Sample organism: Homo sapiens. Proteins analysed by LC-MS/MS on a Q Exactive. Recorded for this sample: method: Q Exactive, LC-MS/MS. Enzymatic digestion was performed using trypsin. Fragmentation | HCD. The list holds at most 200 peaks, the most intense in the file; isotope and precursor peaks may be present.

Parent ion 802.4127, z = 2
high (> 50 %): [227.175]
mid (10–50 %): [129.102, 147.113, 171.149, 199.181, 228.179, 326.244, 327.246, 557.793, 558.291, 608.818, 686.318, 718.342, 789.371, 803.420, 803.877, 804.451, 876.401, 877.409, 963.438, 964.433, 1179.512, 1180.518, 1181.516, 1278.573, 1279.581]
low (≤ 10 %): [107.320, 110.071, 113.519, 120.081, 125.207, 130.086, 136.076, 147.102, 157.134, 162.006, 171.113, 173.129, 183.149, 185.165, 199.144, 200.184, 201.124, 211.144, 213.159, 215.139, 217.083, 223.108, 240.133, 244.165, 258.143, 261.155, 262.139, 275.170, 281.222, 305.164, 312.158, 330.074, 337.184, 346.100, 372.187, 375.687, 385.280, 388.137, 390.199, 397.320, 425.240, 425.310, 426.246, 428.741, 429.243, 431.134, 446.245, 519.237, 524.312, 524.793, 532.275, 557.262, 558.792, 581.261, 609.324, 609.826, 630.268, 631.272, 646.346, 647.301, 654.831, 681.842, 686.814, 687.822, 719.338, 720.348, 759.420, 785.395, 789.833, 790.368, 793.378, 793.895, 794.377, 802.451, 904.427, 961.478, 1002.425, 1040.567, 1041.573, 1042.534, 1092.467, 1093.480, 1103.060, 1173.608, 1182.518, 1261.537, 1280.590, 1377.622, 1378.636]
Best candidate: LLVVSESSAAQEQDK
ID confidence: very strong
Modifications: none
Calculated mass: 1602.8101 Da
Precursor error: +0.5 ppm
Matched intensity: 64%
Bond coverage: 13 of 14
Precursor neutral mass: 1602.811 Da
Order not fixed by the main ion series: none
Assignments: y1 +K (147.113), y2 +D (262.139), y3 +Q (390.199), y4 +E (519.237), y5 +Q (647.301), y6 +A (718.342), y7 +A (789.371), y8 +S (876.401), y9 +S (963.438), y10 +E (1092.467), y11 +S (1179.512), y12 +V (1278.573), y13 +V (1377.622), b2 +LL (227.175), b3 +V (326.244), b4 +V (425.310), y1-H2O (129.102), y1-NH3 (130.086), y3-H2O (372.187), y5-NH3 (630.268), y11-H2O 2+ (581.261), y12-NH3 (1261.537), a2 (199.181), a4 (397.320), precursor-NH3 2+ (793.895), internal VV-CO (171.149), internal LV-CO (185.165), internal VV (199.144), internal LV (213.159), internal SE (217.083), a2 M+1 (200.184), b2 M+1 (228.179), b3 M+1 (327.246), y7 M+1 (790.368), y8 M+1 (877.409), y9 M+1 (964.433), y11 M+1 (1180.518), y11 M+2 (1181.516), y11 M+3 (1182.518), y12 M+1 (1279.581), y12 M+2 (1280.590), y13 M+1 (1378.636)